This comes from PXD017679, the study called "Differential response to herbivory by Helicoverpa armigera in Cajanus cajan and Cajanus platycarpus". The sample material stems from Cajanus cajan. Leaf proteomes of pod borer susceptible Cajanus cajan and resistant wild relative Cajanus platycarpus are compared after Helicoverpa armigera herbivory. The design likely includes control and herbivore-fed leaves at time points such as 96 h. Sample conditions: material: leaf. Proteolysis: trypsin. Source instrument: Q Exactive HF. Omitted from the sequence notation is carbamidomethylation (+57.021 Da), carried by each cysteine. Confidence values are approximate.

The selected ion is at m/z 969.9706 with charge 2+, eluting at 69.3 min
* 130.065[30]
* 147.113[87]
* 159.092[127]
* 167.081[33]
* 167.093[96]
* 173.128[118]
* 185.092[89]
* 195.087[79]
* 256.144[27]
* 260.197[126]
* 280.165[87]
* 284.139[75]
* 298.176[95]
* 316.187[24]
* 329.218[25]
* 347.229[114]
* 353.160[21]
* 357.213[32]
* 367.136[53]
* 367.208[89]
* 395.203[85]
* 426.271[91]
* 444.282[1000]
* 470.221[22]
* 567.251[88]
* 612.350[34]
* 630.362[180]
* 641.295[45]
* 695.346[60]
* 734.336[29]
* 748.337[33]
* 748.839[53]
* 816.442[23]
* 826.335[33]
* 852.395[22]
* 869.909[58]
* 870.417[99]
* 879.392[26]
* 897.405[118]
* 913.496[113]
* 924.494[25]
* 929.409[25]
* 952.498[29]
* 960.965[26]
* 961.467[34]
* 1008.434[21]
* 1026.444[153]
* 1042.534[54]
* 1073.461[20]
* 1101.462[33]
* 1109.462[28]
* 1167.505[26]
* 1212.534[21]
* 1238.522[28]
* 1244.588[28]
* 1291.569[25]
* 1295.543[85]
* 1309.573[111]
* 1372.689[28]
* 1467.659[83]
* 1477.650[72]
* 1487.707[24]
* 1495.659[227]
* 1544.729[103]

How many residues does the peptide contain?
Peptide length = 17 residues.

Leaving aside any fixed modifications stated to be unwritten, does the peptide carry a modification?
Nope.

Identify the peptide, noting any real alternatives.
TVGHGDKSDEPWWPSLK [secure]

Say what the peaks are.
147.113: y1; 260.197: y2; 347.229: y3; 444.282: y4; 630.362: y5; 816.442: y6; 913.496: y7; 1042.534: y8; 1244.588: y10; 1372.689: y11; 1487.707: y12; 1544.729: y13; 869.909: y15(2+); 395.203: b4; 567.251: b6; 695.346: b7; 897.405: b9; 1026.444: b10; 1309.573: b12; 1495.659: b13; 748.337: b13(2+); 329.218: y3-H2O; 426.271: y4-H2O; 612.350: y5-H2O; 879.392: b9-H2O; 1008.434: b10-H2O; 1291.569: b12-H2O; 1477.650: b13-H2O; 173.128: a2; 367.208: a4; 1467.659: a13; 960.965: parent-H2O(2+); 167.081: int PS-H2O; 167.093: int GH-CO; 185.092: int PS; 195.087: int GH; 256.144: int PW-CO; 280.165: int PSL-H2O; 284.139: int PW; 298.176: int PSL; 367.136: int GHGD; 470.221: int PWW; 159.092: imm. W; 748.839: b13(2+)+i; 870.417: y15(2+)+i; 961.467: parent-H2O(2+)+i

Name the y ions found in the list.
y1, y2, y3, y4, y5, y6, y7, y8, y10, y11, y12, y13 and y15.